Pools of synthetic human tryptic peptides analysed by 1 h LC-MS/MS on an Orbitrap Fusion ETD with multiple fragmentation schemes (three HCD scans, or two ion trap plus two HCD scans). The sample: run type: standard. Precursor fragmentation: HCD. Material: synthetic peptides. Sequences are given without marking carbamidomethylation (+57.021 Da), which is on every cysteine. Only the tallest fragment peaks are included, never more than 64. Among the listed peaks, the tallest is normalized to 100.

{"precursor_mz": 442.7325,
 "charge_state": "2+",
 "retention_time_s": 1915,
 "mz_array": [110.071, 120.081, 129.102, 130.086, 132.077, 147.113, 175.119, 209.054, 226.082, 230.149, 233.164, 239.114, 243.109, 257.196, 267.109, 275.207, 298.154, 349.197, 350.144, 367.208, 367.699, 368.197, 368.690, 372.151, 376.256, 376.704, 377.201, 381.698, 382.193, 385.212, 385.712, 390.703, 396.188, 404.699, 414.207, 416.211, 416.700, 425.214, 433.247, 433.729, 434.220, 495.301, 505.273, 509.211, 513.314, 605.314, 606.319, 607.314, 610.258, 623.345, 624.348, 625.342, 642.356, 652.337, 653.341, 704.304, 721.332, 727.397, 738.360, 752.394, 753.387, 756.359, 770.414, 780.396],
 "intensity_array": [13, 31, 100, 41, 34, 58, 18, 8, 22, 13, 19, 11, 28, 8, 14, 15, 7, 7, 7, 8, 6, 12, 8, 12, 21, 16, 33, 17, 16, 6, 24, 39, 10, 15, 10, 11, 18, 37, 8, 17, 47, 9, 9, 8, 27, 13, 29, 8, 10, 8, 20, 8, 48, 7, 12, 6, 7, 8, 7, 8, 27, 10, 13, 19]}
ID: NQEHTKK
Chance of being right: 99%
Precursor error: -0.8 ppm
Intensity explained: 59%
Cleavages seen: 6 of 6
Precursor neutral mass: 883.450 Da
Residues whose order the peaks leave open: none
Peaks accounted for: 110.071 is immonium H | 129.102 is y1-H2O | 130.086 is y1-NH3 | 147.113 is y1 | 226.082 is b2-NH3 | 230.149 is internal TK | 239.114 is internal HT | 243.109 is b2 | 257.196 is y2-H2O | 267.109 is internal EH | 275.207 is y2 | 349.197 is internal HTK-H2O | 367.208 is internal HTK | 372.151 is b3 | 376.256 is y3 | 376.704 is y6-H2O++ | 377.201 is y6-NH3++ | 385.712 is y6++ | 433.729 is precursor-H2O++ | 434.220 is precursor-NH3++ | 495.301 is y4-H2O | 509.211 is b4 | 513.314 is y4 | 610.258 is b5 | 624.348 is y5-H2O | 642.356 is y5 | 721.332 is b6-NH3 | 738.360 is b6 | 753.387 is y6-NH3 | 770.414 is y6